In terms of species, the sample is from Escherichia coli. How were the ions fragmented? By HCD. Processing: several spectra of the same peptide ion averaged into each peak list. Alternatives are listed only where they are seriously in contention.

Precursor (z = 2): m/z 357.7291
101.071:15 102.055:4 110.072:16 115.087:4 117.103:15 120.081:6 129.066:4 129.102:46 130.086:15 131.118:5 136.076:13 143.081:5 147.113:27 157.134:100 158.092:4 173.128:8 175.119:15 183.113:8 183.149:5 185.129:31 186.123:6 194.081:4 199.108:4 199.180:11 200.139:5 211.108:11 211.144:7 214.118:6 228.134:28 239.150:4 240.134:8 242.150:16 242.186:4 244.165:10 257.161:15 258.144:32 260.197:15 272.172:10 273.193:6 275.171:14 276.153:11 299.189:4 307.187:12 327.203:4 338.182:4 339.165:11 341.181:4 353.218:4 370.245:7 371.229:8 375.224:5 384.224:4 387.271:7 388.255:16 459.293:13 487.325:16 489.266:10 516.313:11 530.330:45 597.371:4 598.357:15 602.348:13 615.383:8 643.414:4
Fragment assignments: 147.113 = y1, 275.171 = y2, 388.255 = y3, 459.293 = y4, 530.330 = y5, 643.414 = y6, 185.129 = b2, 327.203 = b4, 129.102 = y1-H2O, 130.086 = y1-NH3, 257.161 = y2-H2O, 258.144 = y2-NH3, 370.245 = y3-H2O, 371.229 = y3-NH3, 157.134 = a2, 115.087 = internal-AA-CO, 143.081 = internal-AA, 242.150 = internal-LQ, 384.224 = internal-AALQ, 101.071 = Q immonium
Ranking:
#1 ALAALQK: confident, 99%
Modifications: none
Molecular formula: C32H59N9O9
Calculated monoisotopic mass: 713.4436 Da
Intensity explained: 53%
From protein: Transcriptional regulatory protein RcsB (rcsB, P0DMC7)